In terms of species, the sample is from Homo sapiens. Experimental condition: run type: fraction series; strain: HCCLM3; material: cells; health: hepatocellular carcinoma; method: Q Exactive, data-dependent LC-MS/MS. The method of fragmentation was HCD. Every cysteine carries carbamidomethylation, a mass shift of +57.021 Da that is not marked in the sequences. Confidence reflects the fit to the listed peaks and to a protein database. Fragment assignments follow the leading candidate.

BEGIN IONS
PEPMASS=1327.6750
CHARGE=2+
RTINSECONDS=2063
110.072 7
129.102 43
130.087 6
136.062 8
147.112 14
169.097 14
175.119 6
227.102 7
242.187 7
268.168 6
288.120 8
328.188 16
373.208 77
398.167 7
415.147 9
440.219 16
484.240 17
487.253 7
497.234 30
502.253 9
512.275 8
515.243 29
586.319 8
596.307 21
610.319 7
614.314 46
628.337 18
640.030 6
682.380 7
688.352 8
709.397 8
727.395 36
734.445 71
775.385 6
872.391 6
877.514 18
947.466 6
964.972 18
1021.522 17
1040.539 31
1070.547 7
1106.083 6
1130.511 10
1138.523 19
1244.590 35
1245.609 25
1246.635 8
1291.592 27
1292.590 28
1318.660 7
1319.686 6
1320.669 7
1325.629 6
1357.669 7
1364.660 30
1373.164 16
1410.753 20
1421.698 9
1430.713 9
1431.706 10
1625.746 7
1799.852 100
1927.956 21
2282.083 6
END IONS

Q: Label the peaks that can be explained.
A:
147.112,y1 +K
373.208,y3 +PE
502.253,y4 +E
688.352,y6 +SV
775.385,y7 +S
947.466,y9 +AT
1244.590,y12 +PAE
1357.669,y13 +L
1799.852,y17
1927.956,y18 +K
1070.547,y20^2 +VL
1106.083,y21^2 +A
515.243,b6
614.314,b7 +V
727.395,b8 +L
1410.753,b14
130.087,y1-17
484.240,y4-18
1130.511,y11-17
497.234,b6-18
596.307,b7-18
709.397,b8-18
1245.609,b25-18^2
129.102,a2
487.253,a6
586.319,a7
1318.660,precursor-18^2
169.097,internal-PA
227.102,internal-EP
242.187,internal-LK
288.120,internal-SEA

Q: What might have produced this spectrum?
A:
  GVSEAAVLKPSEELPAEATSSVEPEK, near certain

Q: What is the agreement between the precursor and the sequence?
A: Error +0.8 ppm vs. calculated m/z 1327.6740.